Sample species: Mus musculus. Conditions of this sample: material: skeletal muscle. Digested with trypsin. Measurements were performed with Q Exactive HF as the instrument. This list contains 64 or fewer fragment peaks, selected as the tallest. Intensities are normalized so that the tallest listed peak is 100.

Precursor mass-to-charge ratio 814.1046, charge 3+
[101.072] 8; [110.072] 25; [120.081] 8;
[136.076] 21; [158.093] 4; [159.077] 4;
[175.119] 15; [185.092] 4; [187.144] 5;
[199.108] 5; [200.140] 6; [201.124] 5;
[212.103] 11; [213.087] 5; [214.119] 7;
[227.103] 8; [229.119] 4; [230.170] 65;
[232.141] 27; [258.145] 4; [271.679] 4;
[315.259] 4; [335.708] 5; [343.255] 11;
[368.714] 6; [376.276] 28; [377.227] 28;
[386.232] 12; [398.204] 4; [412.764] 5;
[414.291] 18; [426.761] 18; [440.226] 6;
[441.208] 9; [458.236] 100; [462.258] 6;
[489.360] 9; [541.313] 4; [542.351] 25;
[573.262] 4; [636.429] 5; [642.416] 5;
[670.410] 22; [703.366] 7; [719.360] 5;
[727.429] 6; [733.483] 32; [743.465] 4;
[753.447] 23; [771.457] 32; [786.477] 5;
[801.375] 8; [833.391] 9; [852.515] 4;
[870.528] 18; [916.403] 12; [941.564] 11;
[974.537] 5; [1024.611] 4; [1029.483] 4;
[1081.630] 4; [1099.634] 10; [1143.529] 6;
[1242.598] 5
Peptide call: [+229.1629]-LAQQTVATGVVNIDEVDPEGR, 99%
PTMs: a TMT 6/10/11-plex tag on the N-terminus; Theoretical neutral mass: 2439.2808 Da; Precursor mass error: +4.6 ppm; Explained intensity: 65%; Organism: Mus musculus; Neutral mass: 2439.292 Da; Stretches of unproven order: T8-G9, E15-V16, P18-E19
Fragment annotation:
101.072,imm(Q)
158.093,y1-NH3
159.077,TG internal
175.119,y1
185.092,DP-CO internal
199.108,PE-CO internal
201.124,TV internal
213.087,DP internal
214.119,VN internal
227.103,PE internal
229.119,ID internal
230.170,whole tag
232.141,y2
258.145,TGV internal
315.259,a1
343.255,b1
414.291,b2
440.226,y4-H2O
441.208,y4-NH3
458.236,y4
542.351,b3
573.262,y5
642.416,a4
670.410,b4
743.465,a5
753.447,b5-H2O
771.457,b5
801.375,y7
852.515,b6-H2O
870.528,b6
916.403,y8
941.564,b7
1029.483,y9
1081.630,b9-H2O
1099.634,b9
1143.529,y10
1242.598,y11
Probably mixed in: [+229.1629]-M[+15.9949]TPSGYTLDQC[+57.0215]IQTGVDNPGHPFIK[+229.1629], charge 4, m/z 813.42; its peaks: y1 376.276, y2 489.360, y3 636.429, b5 719.360, y4 733.483, y7 1024.611